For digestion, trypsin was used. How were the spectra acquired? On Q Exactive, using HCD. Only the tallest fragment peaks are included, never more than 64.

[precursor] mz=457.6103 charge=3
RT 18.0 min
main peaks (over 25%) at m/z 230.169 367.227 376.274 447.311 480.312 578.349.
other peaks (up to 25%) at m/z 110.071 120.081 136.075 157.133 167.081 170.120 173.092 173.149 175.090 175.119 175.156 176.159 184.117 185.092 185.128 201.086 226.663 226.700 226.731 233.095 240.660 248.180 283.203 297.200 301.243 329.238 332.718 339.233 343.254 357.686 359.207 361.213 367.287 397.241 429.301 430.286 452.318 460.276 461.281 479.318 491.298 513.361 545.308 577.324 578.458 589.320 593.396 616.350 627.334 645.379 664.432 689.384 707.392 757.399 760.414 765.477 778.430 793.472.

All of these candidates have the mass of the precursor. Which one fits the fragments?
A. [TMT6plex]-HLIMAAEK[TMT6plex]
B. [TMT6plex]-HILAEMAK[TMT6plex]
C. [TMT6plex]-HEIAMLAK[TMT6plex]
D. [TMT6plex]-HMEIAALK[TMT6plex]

It is B, [TMT6plex]-HILAEMAK[TMT6plex]. How many b and y ions does each candidate match? 8 for A, 15 for B, 4 for C and 4 for D.

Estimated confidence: near certain, 99%
Fragment assignments:
110.071: Imm-H
157.133: internal LA-CO
173.092: internal AE-CO
184.117: b1^2
185.128: internal LA
201.086: internal AE
230.169: cleaved tag
240.660: b2^2
297.200: b3^2
332.718: b4^2
339.233: a1
367.227: b1
376.274: y1
397.241: b5^2
429.301: y2-H2O
430.286: y2-NH3
447.311: y2
452.318: a2
480.312: b2
578.349: y3
593.396: b3
664.432: b4
689.384: y4-H2O
707.392: y4
760.414: y5-H2O
765.477: a5
778.430: y5
793.472: b5